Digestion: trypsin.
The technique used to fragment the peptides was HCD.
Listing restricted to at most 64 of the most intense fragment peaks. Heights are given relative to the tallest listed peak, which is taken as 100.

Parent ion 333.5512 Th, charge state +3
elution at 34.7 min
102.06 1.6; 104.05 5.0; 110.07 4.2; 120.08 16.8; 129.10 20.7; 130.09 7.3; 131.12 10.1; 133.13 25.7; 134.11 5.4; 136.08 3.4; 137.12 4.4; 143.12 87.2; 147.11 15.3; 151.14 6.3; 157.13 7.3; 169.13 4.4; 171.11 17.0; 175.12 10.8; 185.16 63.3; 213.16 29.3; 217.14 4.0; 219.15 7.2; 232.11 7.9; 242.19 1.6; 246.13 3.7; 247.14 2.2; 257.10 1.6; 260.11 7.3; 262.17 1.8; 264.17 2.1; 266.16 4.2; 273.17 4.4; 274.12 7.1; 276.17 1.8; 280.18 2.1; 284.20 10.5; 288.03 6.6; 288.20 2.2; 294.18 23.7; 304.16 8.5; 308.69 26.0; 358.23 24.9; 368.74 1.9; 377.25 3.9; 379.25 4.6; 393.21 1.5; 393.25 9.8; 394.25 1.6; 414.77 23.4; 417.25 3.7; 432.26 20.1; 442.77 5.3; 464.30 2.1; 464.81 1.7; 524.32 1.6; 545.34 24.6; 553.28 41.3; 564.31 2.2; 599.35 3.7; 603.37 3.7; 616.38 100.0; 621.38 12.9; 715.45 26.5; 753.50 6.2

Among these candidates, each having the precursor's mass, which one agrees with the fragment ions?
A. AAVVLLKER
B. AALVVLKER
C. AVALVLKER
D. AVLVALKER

Choice D (AVLVALKER). The number of matched b and y ions is 7 for A, 6 for B, 9 for C and 13 for D.

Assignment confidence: 0.99
Matched peaks: 102.06 [E immonium], 143.12 [a2], 171.11 [b2], 175.12 [y1], 185.16 [int(VL-28)], 213.16 [int(VL)], 242.19 [int(LK)], 264.17 [y4-18^2], 273.17 [y4^2], 284.20 [b3], 304.16 [y2], 308.69 [y5^2], 358.23 [y6^2], 414.77 [y7^2], 432.26 [y3], 464.30 [y8^2], 545.34 [y4], 599.35 [y5-17], 616.38 [y5], 715.45 [y6]